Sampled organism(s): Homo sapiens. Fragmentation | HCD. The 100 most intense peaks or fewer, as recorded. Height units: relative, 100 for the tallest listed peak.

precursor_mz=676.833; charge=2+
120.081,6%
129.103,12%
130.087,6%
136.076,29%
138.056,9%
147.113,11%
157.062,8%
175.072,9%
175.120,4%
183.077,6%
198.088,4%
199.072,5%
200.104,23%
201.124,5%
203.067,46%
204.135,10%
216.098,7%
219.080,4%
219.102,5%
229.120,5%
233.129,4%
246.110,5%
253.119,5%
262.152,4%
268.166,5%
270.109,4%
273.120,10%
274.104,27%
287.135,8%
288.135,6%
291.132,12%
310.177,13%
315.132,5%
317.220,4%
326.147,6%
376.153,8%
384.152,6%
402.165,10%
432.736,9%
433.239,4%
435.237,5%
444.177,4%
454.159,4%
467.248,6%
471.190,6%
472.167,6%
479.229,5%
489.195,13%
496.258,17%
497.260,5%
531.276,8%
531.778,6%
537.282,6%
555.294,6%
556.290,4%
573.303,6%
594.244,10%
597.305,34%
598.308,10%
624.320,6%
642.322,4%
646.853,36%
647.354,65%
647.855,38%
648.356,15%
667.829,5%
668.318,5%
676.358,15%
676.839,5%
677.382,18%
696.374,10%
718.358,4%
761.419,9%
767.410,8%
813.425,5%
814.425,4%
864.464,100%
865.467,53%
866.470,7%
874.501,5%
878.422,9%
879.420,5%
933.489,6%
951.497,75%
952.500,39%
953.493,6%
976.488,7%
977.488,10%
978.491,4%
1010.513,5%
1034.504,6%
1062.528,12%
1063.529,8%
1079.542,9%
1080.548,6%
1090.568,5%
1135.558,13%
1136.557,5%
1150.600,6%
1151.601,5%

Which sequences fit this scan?
SDAQSPAVTWYK [confident, 99%]

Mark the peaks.
129.103 y1-H2O, 130.087 y1-NH3, 136.076 Y immonium, 147.113 y1, 175.072 a2, 198.088 int. QS-H2O, 200.104 int. AQ, 201.124 int. VT, 203.067 b2, 216.098 int. QS, 246.110 a3, 268.166 int. PAV, 274.104 b3, 287.135 int. AQS, 288.135 int. TW, 310.177 y2, 315.132 int. DAQ, 384.152 b4-H2O, 402.165 b4, 432.736 y7++, 433.239 y7++ iso1, 467.248 y8-H2O++, 471.190 b5-H2O, 472.167 b5-NH3, 479.229 y3-NH3, 489.195 b5, 496.258 y3, 497.260 y3 iso1, 531.276 y9-H2O++, 531.778 y9-H2O++ iso1, 555.294 int. PAVTW, 597.305 y4, 598.308 y4 iso1, 667.829 parent-H2O++, 668.318 parent-NH3++, 696.374 y5, 718.358 int. PAVTWY, 767.410 y6, 864.464 y7, 865.467 y7 iso1, 866.470 y7 iso2, 933.489 y8-H2O, 951.497 y8, 952.500 y8 iso1, 1062.528 y9-NH3, 1063.529 y9-NH3 iso1, 1150.600 y10, 1151.601 y10 iso1

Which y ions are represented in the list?
y1, y2, y3, y4, y5, y6, y7, y8 and y10.

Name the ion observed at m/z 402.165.
The ion observed at m/z 402.165 is b4. It represents the first 4 residues (SDAQ), charge 1+.

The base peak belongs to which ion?
The peak at m/z 864.464 is y7: the last 7 residues (PAVTWYK), charge 1+.